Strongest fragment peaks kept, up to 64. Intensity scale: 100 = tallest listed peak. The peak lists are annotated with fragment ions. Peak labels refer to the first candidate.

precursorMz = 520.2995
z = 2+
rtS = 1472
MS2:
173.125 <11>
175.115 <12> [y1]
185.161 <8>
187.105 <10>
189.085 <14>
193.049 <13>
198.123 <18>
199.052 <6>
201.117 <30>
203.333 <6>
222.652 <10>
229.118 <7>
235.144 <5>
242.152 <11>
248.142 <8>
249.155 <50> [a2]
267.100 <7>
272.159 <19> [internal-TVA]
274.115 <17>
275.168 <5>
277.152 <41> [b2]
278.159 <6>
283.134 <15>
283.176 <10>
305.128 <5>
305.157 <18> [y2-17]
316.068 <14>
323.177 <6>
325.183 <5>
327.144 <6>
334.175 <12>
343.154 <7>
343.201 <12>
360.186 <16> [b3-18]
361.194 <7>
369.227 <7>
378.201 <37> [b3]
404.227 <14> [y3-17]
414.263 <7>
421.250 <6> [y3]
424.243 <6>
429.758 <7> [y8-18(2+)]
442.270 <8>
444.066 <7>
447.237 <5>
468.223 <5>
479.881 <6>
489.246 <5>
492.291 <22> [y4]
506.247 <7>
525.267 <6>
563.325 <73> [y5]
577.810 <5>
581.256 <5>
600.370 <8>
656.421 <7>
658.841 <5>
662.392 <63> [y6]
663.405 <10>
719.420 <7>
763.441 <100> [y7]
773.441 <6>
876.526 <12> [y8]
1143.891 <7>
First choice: YLTVAAVFR
How sure: probable, 90%
Not ruled out: YLTVAGIFR [outside chance, 5%]
Mods: none | Bond coverage: 7 of 8 | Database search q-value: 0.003 | Order not fixed by the main ion series: V7-F8

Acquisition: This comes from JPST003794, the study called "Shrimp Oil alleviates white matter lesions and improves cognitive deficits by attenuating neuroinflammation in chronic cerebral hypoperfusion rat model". The study tests whether shrimp oil, a shrimp by-product rich in astaxanthin and n-3 polyunsaturated fatty acids, reduces white matter lesions, neuroinflammation and cognitive deficits in a rat model of chronic cerebral hypoperfusion. Rat brain proteomes from groups coded S, V, P, R and three dose groups (0.25A, 0.5A, 1A) were analysed by shotgun proteomics, some with repeat injections. Conditions of this sample: organism: Rattus norvegicus; material: brain; group: V. Cleaved with trypsin.